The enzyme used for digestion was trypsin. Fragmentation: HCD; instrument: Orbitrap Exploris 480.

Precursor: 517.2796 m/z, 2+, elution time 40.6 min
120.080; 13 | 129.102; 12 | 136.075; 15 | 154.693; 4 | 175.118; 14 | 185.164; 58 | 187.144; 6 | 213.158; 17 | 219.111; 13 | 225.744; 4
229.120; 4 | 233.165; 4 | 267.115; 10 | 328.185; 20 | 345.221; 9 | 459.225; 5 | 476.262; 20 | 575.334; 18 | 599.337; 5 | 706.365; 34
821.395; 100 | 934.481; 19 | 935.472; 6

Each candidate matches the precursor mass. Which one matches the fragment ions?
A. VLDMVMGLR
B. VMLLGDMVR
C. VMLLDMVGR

Select A (VLDMVMGLR). Tally of matched b and y ions: 10 for A, 2 for B and 2 for C.

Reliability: secure
Peak annotations:
y1: 175.118
a2: 185.164
b2: 213.158
b3: 328.185
y3: 345.221
b4: 459.225
y4: 476.262
y5: 575.334
y6: 706.365
y7: 821.395
y8: 934.481